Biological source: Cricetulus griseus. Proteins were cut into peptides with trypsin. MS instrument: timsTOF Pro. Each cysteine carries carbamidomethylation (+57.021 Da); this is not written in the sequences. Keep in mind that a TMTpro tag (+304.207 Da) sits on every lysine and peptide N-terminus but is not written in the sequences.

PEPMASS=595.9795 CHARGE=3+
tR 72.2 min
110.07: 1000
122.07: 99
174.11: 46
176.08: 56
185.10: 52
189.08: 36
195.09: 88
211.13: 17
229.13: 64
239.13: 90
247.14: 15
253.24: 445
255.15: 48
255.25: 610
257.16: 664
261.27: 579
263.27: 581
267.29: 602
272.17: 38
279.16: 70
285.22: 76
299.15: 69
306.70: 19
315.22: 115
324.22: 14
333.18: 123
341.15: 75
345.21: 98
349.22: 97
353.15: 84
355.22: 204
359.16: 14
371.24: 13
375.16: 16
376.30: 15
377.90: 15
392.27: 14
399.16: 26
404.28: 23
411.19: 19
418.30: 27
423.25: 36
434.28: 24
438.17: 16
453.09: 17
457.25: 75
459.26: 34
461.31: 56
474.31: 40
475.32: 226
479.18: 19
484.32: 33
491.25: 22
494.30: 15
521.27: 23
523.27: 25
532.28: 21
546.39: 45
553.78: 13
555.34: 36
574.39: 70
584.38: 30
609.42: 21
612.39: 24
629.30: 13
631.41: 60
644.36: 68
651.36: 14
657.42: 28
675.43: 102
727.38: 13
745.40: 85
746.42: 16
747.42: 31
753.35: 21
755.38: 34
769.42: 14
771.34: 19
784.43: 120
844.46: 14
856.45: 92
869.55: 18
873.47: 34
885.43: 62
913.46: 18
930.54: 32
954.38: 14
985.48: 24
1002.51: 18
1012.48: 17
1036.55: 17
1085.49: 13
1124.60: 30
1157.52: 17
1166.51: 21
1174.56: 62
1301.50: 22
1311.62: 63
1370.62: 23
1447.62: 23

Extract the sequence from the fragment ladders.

The uncharged mass of the precursor at m/z 595.9795 (3+) is 1784.917 Da.

From the C-terminus, the y series, with water plus one proton (19.018) as its origin:
y2 272.17: +253.15 = possibly P + R (order not shown)
y3 371.24: +99.07 = V
y4 484.32: +113.08 = L/I
y5 644.36: +160.04 = C(+57.02)
y6 745.40: +101.04 = T
y7 873.47: +128.07 = Q
y8 1002.51: +129.04 = E
y10 1174.56: +172.05 = possibly D + G (order not shown)
y11 1311.62: +137.06 = H
Beyond the last y ion, up to the whole peptide (MH+): 474.30 = possibly A + V, or G + L/I, after taking off the terminal +304.21 (order not shown)

The b ions, taken from the N-terminus, build up from a proton (1.007):
b1 418.30: +417.29 = L/I with the terminal +304.21
b2 475.32: +57.02 = G
b3 612.39: +137.07 = H
b5 784.43: +172.04 = possibly D + G (order not shown)
b6 913.46: +129.03 = E

These singly charged ions give only part of the sequence: LGH[gap 172.04]EQTCLV[gap 253.15]. Each L may be isoleucine.

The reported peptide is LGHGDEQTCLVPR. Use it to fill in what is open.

172.04: GD, 172.048 by calculation
253.15: PR, 253.154 by calculation
The peptide's calculated mass is 1784.916 Da.

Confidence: 99%
What each peak is: 110.07 [imm H] | 475.32 [b2] | 784.43 [b5] | 856.45 [y7-NH3] | 745.40 [y6] | 341.15 [int(EQT-H2O)] | 644.36 [y5] | 1311.62 [y11] | 1174.56 [y10] | 255.15 [y2-NH3] | 272.17 [y2] | 873.47 [y7] | 484.32 [y4] | 584.38 [a3] | 418.30 [b1] | 985.48 [y8-NH3] | 612.39 [b3] | 521.27 [b7 2+] | 306.70 [b3 2+] | 913.46 [b6] | 1002.51 [y8] | 1157.52 [y10-NH3] | 359.16 [int(EQT)] | 727.38 [y6-H2O] | 371.24 [y3]